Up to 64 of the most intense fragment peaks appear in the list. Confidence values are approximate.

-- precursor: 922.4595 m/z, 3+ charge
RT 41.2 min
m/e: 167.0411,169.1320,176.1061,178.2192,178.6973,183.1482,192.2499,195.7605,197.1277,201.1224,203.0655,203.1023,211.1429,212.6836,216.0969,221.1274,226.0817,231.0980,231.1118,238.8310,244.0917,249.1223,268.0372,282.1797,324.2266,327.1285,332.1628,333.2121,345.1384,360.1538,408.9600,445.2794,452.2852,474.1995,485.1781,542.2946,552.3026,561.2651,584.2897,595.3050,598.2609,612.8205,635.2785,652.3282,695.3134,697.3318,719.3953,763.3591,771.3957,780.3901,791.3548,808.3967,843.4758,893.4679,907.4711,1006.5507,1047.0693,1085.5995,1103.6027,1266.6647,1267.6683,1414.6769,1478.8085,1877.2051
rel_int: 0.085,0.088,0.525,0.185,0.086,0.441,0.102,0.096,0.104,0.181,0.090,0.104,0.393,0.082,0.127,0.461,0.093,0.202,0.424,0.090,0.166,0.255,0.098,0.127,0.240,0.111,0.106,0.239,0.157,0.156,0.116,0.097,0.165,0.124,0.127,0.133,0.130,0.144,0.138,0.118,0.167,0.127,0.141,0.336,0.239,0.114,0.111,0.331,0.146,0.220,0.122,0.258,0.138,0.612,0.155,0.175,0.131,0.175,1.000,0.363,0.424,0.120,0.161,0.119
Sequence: FTENTPIAM[Oxidation]HELVYPILQGFDSVK
Conf.: 0.90
Not ruled out: none close
Mass error: -7.8 ppm | Explained intensity: 68% | Cleavages seen: 10 of 23 | Protein's organism: Flavobacterium johnsoniae | Order not fixed by the main ion series: F1-T2, E3-E11, L12-V13, F20-D21, S22-K24
Ions assigned: 183.1482 int(PI-CO) | 203.0655 int(DS) | 203.1023 int(TE-CO) | 211.1429 int(PI) | 216.0969 int(NT) | 221.1274 a2 | 226.0817 int(EN-H2O) | 231.0980 int(TE) | 231.1118 b2-H2O | 244.0917 int(EN) | 249.1223 b2 | 282.1797 int(PIA) | 324.2266 int(PIL) | 327.1285 int(TEN-H2O) | 332.1628 int(IAM[Oxidation]) | 333.2121 y3 | 345.1384 int(TEN) | 360.1538 b3-H2O | 452.2852 int(PILQ) | 474.1995 b4-H2O | 485.1781 int(AM[Oxidation]HE) | 552.3026 y10 2+ | 595.3050 y5 | 635.2785 b11-H2O 2+ | 652.3282 y6 | 695.3134 int(PIAM[Oxidation]HE) | 763.3591 y7-NH3 | 780.3901 y7 | 893.4679 y8 | 1006.5507 y9 | 1085.5995 y10-H2O | 1103.6027 y10 | 1266.6647 y11 | 1267.6683 y11 isotope | 1478.8085 y13

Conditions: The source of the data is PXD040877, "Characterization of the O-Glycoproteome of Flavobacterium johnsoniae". Species: Flavobacterium johnsoniae UW101. Recorded for this sample: strain: UW101; material: soluble fraction; extract: SDS-PAGE gel bands, trypsin digest. Digestion of the proteins employed trypsin. Run on Orbitrap Fusion Lumos.